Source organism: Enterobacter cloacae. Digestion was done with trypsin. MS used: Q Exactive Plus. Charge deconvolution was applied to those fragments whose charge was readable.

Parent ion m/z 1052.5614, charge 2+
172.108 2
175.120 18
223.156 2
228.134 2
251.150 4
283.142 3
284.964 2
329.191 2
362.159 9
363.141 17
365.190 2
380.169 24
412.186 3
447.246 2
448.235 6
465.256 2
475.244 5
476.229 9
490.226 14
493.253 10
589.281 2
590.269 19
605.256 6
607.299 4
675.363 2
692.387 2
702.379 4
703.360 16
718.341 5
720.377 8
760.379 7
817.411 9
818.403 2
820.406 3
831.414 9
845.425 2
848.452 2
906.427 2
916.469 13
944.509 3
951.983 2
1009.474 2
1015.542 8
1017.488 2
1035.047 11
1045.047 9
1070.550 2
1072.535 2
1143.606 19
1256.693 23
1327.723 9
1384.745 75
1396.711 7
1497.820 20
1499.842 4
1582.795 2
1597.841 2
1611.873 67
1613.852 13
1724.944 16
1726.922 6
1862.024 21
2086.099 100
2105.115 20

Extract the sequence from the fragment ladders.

Precursor neutral mass is 2103.108 Da (m/z 1052.5614, charge state 2+).

y series from the C-terminal end, starting value H2O + H+ (19.018):
y1 175.120: +156.102 = R
y 490.226: +315.106 = a gap that could be E + W
y 605.256: +115.030 = D
y 718.341: +113.085 = L/I
y 817.411: +99.070 = V
y 916.469: +99.058 = V
y 1015.542: +99.073 = V
y 1143.606: +128.064 = Q
y 1256.693: +113.087 = L/I
y 1327.723: +71.030 = A
y 1384.745: +57.022 = G
y 1497.820: +113.075 = L/I
y 1611.873: +114.053 = N
y 1724.944: +113.071 = L/I
Difference between MH+ and the last y ion: 379.17 = an unresolved gap

Take a proton (1.007) as the start and read the b series from the N-terminus:
b 380.169: +379.162 = an unresolved gap
b 493.253: +113.084 = L/I
b 607.299: +114.046 = N
b 720.377: +113.078 = L/I
b 848.452: +128.075 = a gap that could be K, or Q, or A + G

What the steps support is [379.162 Da]LNLGALQVVVLD[315.106 Da]R; they leave the rest open. Each L may be isoleucine.

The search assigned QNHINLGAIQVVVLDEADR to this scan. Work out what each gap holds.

QNH weighs 379.160, for the gap of 379.162.
EAD weighs 315.107, for the gap of 315.106.
Total: 2103.107 Da calculated, 2103.108 Da from the precursor.

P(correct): 0.99
Identified fragments:
175.120,y1
223.156,internal HI-28
228.134,internal IN
251.150,internal HI
362.159,b3-18
363.141,b3-17
380.169,b3
465.256,a4
475.244,b4-18
476.229,b4-17
490.226,y4
493.253,b4
589.281,b5-18
590.269,b5-17
605.256,y5
607.299,b5
692.387,a6
702.379,b6-18
703.360,b6-17
718.341,y6
720.377,b6
760.379,b7-17
817.411,y7
831.414,b8-17
848.452,b8
916.469,y8
944.509,b9-17
1015.542,y9
1072.535,b10-17
1143.606,y10
1256.693,y11
1327.723,y12
1384.745,y13
1497.820,y14
1611.873,y15
1724.944,y16
1726.922,b16-17
1862.024,y17